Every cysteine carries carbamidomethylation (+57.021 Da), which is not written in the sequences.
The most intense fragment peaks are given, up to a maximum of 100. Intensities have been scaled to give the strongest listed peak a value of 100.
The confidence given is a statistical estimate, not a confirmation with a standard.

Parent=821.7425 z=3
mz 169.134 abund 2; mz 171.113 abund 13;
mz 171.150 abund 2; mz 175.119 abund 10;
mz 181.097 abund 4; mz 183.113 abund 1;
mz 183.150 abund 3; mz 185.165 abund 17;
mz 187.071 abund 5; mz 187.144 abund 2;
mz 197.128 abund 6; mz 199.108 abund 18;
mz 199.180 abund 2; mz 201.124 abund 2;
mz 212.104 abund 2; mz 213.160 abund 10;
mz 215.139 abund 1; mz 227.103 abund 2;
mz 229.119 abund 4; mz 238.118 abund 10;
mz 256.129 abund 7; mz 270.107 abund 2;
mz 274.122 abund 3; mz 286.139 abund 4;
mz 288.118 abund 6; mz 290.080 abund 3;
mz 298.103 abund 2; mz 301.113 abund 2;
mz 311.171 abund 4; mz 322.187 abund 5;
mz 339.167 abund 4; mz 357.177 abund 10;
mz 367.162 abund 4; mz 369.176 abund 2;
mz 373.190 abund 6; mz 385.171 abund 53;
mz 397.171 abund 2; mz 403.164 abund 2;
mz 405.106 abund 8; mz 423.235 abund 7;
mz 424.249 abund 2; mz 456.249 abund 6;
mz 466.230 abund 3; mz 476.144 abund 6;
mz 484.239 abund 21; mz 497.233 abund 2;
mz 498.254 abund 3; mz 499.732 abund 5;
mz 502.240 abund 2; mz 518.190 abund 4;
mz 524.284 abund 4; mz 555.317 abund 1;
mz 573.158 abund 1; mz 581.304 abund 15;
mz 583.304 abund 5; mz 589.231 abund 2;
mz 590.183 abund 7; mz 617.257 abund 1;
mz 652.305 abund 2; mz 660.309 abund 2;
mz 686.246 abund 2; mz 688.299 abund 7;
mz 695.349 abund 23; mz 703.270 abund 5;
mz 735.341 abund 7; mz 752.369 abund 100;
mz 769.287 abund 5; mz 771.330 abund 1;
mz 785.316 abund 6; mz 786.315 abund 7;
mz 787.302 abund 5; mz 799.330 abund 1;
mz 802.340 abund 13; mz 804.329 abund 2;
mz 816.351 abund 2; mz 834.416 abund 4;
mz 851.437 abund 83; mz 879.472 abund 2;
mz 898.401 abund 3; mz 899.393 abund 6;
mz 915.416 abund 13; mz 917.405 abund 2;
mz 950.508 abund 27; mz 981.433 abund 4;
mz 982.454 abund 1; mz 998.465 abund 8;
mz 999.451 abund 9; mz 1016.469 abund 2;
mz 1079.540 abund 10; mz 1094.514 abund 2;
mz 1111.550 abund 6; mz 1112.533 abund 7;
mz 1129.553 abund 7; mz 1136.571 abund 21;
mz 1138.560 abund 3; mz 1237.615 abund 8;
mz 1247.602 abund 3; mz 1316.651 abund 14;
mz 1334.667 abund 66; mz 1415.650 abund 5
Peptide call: VLCEDANITLPTGEVVGNGTTFR - confident, 99%
Formula: C105H171N29O37S | Precursor error: -2.2 ppm | Intensity explained: 84% | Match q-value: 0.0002 | Stretches of unproven order: V1-L2, E4-D5
Peak annotations: 175.119 [y1+]; 322.187 [y2+]; 423.235 [y3+]; 524.284 [y4+]; 581.304 [y5+]; 695.349 [y6+]; 752.369 [y7+]; 851.437 [y8+]; 950.508 [y9+]; 1079.540 [y10+]; 1136.571 [y11+]; 1237.615 [y12+]; 1334.667 [y13+]; 213.160 [b2+]; 373.190 [b3+]; 617.257 [b5+]; 688.299 [b6+]; 802.340 [b7+]; 915.416 [b8+]; 1016.469 [b9+]; 1129.553 [b10+]; 339.167 [y6-H2O++]; 735.341 [y7-NH3+]; 834.416 [y8-NH3+]; 1316.651 [y13-H2O+]; 879.472 [y17-H2O++]; 785.316 [b7-NH3+]; 898.401 [b8-NH3+]; 998.465 [b9-H2O+]; 999.451 [b9-NH3+]; 1111.550 [b10-H2O+]; 1112.533 [b10-NH3+]; 185.165 [a2+]; 171.113 [int PT-CO]; 181.097 [int PT-H2O]; 187.071 [int DA]; 187.144 [int IT-CO]; 197.128 [int IT-H2O]; 199.108 [int PT]; 201.124 [int EV-CO]; 215.139 [int IT]; 229.119 [int EV]; 238.118 [int PTG-H2O]; 256.129 [int PTG]; 270.107 [int TGE-H2O]; 274.122 [int LC]; 286.139 [int GEV]; 288.118 [int TGE]; 290.080 [int CE]; 301.113 [int DAN]; 385.171 [int PTGE]; 403.164 [int LCE]; 405.106 [int CED]; 476.144 [int CEDA]; 484.239 [int PTGEV]; 518.190 [int LCED]; 583.304 [int PTGEVV]

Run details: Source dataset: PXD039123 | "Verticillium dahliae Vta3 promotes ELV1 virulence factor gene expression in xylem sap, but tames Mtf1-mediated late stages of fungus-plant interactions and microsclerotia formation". Sample: Verticillium dahliae JR2. Recorded for this sample: strain: JR2; material: mycelium; medium: potato dextrose medium; time: 5 days growth; extract: GFP-Trap pull-down eluate. Digestion: trypsin. MS instrument: Q Exactive HF. Note that fragments of known charge are reported as if singly charged.